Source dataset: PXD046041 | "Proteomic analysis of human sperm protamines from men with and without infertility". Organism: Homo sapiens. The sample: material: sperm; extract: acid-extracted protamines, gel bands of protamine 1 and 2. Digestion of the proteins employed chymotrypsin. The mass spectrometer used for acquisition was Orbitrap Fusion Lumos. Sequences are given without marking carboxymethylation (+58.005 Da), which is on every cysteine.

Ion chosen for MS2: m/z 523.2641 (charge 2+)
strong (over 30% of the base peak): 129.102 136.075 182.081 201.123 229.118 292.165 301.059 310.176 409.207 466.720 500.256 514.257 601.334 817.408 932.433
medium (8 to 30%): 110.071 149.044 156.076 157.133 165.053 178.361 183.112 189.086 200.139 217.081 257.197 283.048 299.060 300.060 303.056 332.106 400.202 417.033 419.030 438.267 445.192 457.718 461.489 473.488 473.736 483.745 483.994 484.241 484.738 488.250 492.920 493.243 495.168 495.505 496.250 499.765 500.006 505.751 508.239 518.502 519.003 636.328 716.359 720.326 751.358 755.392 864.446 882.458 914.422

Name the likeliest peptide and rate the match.
LDTDYKKY
Assignment confidence: confident, 99%

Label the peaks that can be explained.
817.408 y(6), 932.433 y(7), 409.207 y(6) 2+, 229.118 b(2), 201.123 a(2), 136.075 immonium Y, 466.720 y(7) 2+, 514.257 parent-H2O 2+, 601.334 y(4), 182.081 y(1), 310.176 y(2), 292.165 y(2)-H2O, 716.359 y(5), 438.267 y(3), 914.422 y(7)-H2O, 332.106 int. DTD, 217.081 int. DT, 864.446 b(7), 257.197 int. KK, 445.192 b(4), 400.202 y(6)-H2O 2+, 495.168 int. DTDY, 189.086 int. DT-CO, 457.718 y(7)-H2O 2+, 508.239 int. TDYK

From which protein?
Beta-lactoglobulin (LGB, P02754, Bos taurus), residues 111 to 118.

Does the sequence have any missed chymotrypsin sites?
The count is 2, after L1 and Y5.